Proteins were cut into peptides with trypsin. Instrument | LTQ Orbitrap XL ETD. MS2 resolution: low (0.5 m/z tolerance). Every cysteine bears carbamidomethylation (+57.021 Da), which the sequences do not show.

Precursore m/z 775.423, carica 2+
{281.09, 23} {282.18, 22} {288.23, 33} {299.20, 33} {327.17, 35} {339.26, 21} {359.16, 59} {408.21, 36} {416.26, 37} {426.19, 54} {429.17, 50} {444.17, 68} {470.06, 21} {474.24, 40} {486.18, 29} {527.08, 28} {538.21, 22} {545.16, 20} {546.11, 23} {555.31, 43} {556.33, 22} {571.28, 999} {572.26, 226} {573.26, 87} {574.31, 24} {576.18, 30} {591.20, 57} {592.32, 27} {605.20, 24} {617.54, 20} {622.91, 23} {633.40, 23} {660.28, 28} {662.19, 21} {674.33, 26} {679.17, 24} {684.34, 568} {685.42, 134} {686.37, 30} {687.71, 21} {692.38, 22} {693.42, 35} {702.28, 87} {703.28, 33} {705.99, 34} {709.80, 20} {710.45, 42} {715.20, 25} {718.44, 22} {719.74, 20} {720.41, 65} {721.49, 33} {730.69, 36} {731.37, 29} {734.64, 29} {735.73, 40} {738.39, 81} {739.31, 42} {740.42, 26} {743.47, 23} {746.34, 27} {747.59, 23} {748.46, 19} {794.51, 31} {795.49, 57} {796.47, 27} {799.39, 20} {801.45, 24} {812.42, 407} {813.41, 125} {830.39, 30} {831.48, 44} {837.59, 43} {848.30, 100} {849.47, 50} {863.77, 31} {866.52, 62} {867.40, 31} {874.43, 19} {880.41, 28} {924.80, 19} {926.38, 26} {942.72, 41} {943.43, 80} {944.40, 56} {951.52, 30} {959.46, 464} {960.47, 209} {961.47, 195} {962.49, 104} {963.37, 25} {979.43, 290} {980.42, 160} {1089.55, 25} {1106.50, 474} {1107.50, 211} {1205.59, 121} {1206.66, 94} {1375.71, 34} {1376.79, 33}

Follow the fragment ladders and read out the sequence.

Precursor m/z = 775.423, charge = 2+, neutral mass = 1548.831 Da.

From a start of water plus a proton (19.018), the y ions read from the C-terminal end:
y2 288.23: +269.21 = tentatively L/I + R, order unknown
y3 359.16: +70.93 = A
y4 474.24: +115.08 = D
y5 571.28: +97.04 = P
y6 684.34: +113.06 = L/I
y7 812.42: +128.08 = K/Q
y8 959.46: +147.04 = F
y9 1106.50: +147.04 = F
y10 1205.59: +99.09 = V
Subtracting the last y ion from MH+: 344.25 = unidentified residues

The b-ion series, read from the N-terminus, with a start of 1.007 (one proton):
b 444.17: +443.16 = unidentified residues
b 591.20: +147.03 = F
b 738.39: +147.19 = F
b 866.52: +128.13 = K/Q
b 979.43: +112.91 = L/I
b 1375.71: +396.28 = unidentified residues
(MH+ - H2O) less the final b ion: 156.12 = R

Between the cleavages of b 1375.71 and y 288.23, by the precursor mass: 113.09 = L/I

Result: [344.25]VFF(K/Q)LPDALR, incomplete where a mass is shown. Leu and Ile weigh the same, so both are written L.

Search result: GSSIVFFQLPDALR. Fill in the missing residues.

GSSI weighs 344.170, for the gap of 344.25.
Whole peptide: calculated 1548.830 Da, measured 1548.831.

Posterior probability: 99%
Annotated peaks:
y2: 288.23
b4-H2O: 327.17
y3: 359.16
a5: 416.26
b5-H2O: 426.19
b5: 444.17
y4: 474.24
y5: 571.28
y5 isotope: 572.26
b6: 591.20
b6 isotope: 592.32
y6: 684.34
y6 isotope: 685.42
b7-H2O: 720.41
b7-H2O isotope: 721.49
b7: 738.39
b7 isotope: 739.31
y7: 812.42
y7 isotope: 813.41
b8-H2O: 848.30
b8: 866.52
b8 isotope: 867.40
y8: 959.46
y8 isotope: 960.47
b9: 979.43
b9 isotope: 980.42
y9-NH3: 1089.55
y9: 1106.50
y9 isotope: 1107.50
y10: 1205.59
y10 isotope: 1206.66
b13: 1375.71
b13 isotope: 1376.79